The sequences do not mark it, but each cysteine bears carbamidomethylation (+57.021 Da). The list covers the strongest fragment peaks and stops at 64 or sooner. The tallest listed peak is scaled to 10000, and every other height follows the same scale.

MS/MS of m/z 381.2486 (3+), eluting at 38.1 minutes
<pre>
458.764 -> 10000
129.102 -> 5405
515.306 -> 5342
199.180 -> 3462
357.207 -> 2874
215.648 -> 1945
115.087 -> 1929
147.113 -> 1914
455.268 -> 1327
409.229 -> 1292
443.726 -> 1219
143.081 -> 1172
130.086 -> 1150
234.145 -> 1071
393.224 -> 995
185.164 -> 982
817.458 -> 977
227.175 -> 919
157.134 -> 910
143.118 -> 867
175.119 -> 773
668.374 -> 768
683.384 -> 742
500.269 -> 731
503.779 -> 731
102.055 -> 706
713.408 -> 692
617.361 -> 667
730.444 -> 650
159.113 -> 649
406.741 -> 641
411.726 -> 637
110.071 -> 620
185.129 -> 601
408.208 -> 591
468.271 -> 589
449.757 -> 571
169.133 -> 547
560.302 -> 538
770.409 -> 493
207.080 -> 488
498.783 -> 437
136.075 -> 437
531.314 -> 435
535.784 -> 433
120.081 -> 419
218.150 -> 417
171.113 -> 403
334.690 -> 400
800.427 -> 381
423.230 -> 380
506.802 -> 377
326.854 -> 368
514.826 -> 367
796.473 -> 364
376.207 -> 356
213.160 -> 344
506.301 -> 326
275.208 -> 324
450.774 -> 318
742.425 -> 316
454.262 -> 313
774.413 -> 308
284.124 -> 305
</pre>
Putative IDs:
1) LKAVINEVKK: strong, 90%
Modifications: none
Molecular formula: C52H96N14O14
Calculated monoisotopic mass: 1140.7230 Da
Error: +0.8 ppm
Bond coverage: 6 of 9
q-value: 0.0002
Neutral mass: 1140.724 Da
Order not shown by the fragments: A3-V4, N6-V8
Matched peaks: 147.113 y1, 275.208 y2, 617.361 y5, 730.444 y6, 450.774 y8^2, 514.826 y9^2, 129.102 y1-H2O, 130.086 y1-NH3, 102.055 imm(E)

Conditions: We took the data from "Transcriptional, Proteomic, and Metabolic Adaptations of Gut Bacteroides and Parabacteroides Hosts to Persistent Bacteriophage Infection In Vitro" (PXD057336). The protein sample was treated with trypsin for digestion. The instrument was Orbitrap Exploris 480, and the fragmentation method was HCD.